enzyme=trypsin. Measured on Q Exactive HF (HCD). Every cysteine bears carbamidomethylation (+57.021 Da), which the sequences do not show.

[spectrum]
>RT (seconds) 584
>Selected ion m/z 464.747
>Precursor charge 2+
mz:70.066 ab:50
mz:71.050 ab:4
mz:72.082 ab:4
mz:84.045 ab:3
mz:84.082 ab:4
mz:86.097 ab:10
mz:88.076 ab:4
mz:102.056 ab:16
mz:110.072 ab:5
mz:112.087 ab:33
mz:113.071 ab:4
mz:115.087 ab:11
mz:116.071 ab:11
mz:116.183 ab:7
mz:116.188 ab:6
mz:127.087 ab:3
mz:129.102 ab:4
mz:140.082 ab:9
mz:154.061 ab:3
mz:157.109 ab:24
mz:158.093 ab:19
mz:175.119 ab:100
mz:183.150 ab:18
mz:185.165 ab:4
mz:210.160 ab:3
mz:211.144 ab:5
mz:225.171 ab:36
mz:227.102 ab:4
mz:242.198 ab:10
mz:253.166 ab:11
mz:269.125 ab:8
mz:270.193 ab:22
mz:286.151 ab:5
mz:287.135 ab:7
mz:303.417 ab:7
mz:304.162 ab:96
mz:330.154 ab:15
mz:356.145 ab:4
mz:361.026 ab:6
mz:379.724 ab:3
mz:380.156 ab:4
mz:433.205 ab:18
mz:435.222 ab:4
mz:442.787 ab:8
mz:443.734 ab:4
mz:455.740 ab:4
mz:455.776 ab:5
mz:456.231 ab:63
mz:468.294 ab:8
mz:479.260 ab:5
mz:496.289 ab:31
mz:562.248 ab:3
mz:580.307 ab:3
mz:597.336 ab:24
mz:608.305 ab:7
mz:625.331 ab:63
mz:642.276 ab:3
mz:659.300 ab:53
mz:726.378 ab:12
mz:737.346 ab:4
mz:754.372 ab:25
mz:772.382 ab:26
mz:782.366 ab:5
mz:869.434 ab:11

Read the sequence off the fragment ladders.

Precursor m/z 464.747, charge 2+, neutral mass 927.479 Da.

y series, read from the C-terminus, beginning at water plus a proton (19.018):
y1 175.119: +156.101 = R
y2 304.162: +129.043 = E
y3 433.205: +129.043 = E
y4 562.248: +129.043 = E
y5 659.300: +97.052 = P
y6 772.382: +113.082 = L/I
Going from the last y ion to the whole peptide (MH+): 156.10 = R

In the b series, reading runs from the N-terminus and begins at a proton (1.007):
b2 270.193: +269.186 = a gap that could be L/I + R
b4 496.289: +226.096 = a gap that could be E + P
b5 625.331: +129.042 = E
b6 754.372: +129.041 = E
(MH+ - H2O) less the final b ion: 156.10 = R

Calculated mass 927.477 Da; matched peptide RLPEEER. Telling L from I takes more than these masses.

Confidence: confident, 99%
Fragment assignments:
175.119	y1
304.162	y2
433.205	y3
562.248	y4
659.300	y5
330.154	y5^2
772.382	y6
270.193	b2
496.289	b4
625.331	b5
754.372	b6
157.109	y1-H2O
158.093	y1-NH3
286.151	y2-H2O
287.135	y2-NH3
642.276	y5-NH3
253.166	b2-NH3
479.260	b4-NH3
608.305	b5-NH3
737.346	b6-NH3
242.198	a2
468.294	a4
597.336	a5
726.378	a6
455.740	precursor-H2O^2
456.231	precursor-NH3^2
183.150	LP-CO internal
211.144	LP internal
227.102	PE internal
356.145	PEE internal
70.066	immonium P
84.045	immonium E-H2O
86.097	immonium L/I
102.056	immonium E
112.087	immonium R-NH3